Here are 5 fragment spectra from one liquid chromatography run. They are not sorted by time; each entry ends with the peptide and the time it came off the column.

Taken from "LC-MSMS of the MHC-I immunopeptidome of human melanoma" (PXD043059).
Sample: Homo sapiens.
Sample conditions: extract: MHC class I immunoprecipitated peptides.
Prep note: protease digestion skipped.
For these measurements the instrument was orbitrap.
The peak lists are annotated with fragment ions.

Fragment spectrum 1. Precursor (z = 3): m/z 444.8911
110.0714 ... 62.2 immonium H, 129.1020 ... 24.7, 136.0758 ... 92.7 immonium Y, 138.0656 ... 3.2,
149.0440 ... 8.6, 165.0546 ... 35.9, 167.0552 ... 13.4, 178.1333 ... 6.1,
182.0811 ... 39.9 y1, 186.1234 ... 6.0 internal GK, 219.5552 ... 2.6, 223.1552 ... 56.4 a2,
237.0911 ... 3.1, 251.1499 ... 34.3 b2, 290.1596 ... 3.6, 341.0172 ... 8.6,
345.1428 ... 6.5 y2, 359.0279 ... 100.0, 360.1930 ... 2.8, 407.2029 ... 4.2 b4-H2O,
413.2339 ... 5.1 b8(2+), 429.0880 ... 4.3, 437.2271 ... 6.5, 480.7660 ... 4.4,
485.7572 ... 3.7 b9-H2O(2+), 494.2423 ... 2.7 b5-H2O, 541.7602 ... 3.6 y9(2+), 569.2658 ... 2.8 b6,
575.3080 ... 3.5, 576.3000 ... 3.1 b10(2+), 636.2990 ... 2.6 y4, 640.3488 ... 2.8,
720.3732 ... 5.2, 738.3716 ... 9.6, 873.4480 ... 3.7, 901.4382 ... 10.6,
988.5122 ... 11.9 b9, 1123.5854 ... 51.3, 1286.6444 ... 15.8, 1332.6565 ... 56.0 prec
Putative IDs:
1. HISSSGKKYYY (99%)
Recorded at 30.8 min

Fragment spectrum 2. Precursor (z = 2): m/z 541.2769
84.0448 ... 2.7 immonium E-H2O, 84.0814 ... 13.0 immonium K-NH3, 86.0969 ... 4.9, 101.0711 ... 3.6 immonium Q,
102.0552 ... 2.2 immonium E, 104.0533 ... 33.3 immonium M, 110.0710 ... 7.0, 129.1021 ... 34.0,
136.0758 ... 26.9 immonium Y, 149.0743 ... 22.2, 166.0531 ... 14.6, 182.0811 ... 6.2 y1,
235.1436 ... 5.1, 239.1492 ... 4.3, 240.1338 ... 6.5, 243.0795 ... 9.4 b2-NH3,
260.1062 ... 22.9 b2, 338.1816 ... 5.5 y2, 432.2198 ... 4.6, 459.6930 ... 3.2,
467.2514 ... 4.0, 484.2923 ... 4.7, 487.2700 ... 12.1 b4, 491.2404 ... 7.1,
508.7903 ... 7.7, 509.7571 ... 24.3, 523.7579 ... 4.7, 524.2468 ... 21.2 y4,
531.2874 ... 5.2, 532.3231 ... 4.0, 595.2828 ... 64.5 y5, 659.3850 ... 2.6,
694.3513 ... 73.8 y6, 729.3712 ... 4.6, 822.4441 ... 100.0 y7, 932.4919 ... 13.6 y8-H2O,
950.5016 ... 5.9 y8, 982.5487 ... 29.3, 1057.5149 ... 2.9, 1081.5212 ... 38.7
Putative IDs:
1. MQKVAGERY (99%)
Recorded at 29.7 min

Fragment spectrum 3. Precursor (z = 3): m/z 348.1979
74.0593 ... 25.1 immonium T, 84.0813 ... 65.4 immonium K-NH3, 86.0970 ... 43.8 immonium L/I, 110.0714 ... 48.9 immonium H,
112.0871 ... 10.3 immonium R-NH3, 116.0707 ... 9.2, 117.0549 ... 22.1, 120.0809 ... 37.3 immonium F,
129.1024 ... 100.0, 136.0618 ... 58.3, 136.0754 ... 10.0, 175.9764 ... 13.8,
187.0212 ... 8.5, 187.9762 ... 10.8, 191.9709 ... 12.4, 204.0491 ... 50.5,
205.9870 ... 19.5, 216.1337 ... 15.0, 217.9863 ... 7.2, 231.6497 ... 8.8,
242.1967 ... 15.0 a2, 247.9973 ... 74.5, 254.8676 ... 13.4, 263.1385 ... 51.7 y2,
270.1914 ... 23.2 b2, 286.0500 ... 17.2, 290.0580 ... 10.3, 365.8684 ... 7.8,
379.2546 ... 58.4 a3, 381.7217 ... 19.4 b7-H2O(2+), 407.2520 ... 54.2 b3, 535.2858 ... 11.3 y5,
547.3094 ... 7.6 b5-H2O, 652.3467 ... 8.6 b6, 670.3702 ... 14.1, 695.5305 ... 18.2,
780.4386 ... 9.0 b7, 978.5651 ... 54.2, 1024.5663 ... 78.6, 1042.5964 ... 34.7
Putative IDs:
1. RIHTGSKPF (99%)
Recorded at 29.2 min

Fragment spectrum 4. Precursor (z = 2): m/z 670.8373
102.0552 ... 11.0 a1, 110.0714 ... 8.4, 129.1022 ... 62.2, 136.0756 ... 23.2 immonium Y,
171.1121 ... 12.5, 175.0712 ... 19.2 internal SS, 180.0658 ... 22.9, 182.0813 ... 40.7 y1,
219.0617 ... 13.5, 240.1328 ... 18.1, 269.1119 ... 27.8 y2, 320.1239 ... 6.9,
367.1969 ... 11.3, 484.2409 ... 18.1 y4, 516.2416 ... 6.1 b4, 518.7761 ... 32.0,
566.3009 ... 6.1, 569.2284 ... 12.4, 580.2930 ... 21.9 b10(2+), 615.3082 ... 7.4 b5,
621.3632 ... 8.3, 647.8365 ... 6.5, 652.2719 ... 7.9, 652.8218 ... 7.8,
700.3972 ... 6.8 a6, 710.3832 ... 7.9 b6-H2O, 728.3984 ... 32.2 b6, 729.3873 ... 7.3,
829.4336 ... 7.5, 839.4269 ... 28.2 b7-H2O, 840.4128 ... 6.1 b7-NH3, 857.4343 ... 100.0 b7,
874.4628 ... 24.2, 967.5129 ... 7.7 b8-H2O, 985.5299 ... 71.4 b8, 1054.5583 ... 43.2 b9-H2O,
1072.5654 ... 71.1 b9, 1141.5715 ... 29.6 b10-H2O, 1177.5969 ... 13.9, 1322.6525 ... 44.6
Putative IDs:
1. ETERVLEKSSY (99%)
Recorded at 39.2 min

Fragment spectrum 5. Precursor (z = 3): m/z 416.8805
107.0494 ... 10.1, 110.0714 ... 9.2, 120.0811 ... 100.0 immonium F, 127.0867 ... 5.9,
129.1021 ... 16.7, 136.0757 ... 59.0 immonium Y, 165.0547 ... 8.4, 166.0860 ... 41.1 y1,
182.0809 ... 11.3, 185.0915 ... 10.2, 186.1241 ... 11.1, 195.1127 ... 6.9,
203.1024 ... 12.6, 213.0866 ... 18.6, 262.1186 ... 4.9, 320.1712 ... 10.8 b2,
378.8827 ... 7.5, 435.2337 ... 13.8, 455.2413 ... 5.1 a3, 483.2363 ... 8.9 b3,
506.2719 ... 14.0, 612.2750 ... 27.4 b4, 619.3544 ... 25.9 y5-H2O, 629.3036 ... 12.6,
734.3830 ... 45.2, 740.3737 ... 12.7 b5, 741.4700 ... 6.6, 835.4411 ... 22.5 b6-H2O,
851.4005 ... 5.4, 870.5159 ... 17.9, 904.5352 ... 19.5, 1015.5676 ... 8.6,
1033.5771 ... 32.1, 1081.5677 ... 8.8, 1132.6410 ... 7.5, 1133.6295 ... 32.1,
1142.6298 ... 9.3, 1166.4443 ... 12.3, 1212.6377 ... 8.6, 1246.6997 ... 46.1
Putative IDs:
1. RYYEKLTEF (99%)
Recorded at 60.5 min